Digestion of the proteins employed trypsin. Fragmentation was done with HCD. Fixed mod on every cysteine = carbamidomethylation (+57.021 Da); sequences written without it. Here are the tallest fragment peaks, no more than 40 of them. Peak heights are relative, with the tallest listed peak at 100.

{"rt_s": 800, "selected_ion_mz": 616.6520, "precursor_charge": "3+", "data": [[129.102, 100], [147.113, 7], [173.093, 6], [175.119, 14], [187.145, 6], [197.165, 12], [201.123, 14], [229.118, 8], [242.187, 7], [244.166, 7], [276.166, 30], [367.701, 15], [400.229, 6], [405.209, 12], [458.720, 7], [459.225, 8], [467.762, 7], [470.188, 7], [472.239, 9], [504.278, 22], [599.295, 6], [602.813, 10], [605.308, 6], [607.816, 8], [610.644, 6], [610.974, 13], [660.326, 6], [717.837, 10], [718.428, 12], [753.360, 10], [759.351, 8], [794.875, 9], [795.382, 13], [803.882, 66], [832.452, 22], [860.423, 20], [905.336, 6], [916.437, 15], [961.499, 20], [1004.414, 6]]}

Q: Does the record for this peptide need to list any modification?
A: No, nothing to report.

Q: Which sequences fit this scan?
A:
* KITADDDKENTLVETR (99%)

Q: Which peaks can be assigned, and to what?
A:
m/z 175.12: y1 +R
m/z 276.17: y2 +T
m/z 405.21: y3 +E
m/z 504.28: y4 +V
m/z 832.45: y7 +NTL
m/z 961.50: y8 +E
m/z 602.81: y10 2+ +DK
m/z 660.33: y11 2+ +D
m/z 717.84: y12 2+ +D
m/z 753.36: y13 2+ +A
m/z 803.88: y14 2+ +T
m/z 860.42: y15 2+ +I
m/z 242.19: b2 +KI
m/z 759.35: b7
m/z 794.88: y14-H2O 2+
m/z 610.64: precursor-H2O 3+
m/z 610.97: precursor-NH3 3+
m/z 173.09: TA internal
m/z 201.12: VE-CO internal
m/z 229.12: VE internal
m/z 795.38: y14-H2O 2+ isotope

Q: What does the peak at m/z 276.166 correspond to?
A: The m/z 276.166 peak is y2, meaning the last 2 residues (TR), charge 1+.